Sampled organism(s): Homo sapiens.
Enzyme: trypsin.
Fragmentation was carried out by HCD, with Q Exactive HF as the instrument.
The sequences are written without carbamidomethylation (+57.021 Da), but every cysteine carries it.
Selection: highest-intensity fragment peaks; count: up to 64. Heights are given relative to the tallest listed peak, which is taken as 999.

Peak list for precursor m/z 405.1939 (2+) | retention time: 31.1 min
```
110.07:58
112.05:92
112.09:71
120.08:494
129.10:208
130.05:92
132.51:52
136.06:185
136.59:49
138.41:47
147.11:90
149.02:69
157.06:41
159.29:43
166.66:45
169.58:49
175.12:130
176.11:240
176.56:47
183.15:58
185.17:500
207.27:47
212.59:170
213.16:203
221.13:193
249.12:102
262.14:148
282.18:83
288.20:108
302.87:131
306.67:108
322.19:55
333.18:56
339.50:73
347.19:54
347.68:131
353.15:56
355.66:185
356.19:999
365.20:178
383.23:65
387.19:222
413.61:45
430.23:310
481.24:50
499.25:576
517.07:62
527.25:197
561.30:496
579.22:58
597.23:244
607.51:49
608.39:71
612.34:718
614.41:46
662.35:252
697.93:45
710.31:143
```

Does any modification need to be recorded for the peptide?
Yes, specifically phosphorylation on S3.

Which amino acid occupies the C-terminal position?
It is lysine (K).

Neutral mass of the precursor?
Taking the proton mass 1.00728 off the m/z and then multiplying by 2 gives 808.373 Da.

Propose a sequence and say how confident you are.
VLS[Phospho]PADK (secure)

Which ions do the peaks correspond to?
y1-H2O at 129.10 | y1 at 147.11 | a2 at 185.17 | b2 at 213.16 | y2 at 262.14 | b3-H3PO4 at 282.18 | y6-H3PO4++ at 306.67 | y3 at 333.18 | y6++ at 355.66 | y4 at 430.23 | y5-H3PO4 at 499.25 | y5-H2O at 579.22 | y5 at 597.23 | y6-H3PO4 at 612.34 | y6 at 710.31

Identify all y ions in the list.
y1, y2, y3, y4, y5 and y6.

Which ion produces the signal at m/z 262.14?
m/z 262.14 is labelled y2, which refers to the last 2 residues (DK), charge 1+.

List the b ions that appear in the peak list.
b2.

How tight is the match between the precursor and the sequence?
The m/z calculates to 405.1939, so the error is +0.1 ppm.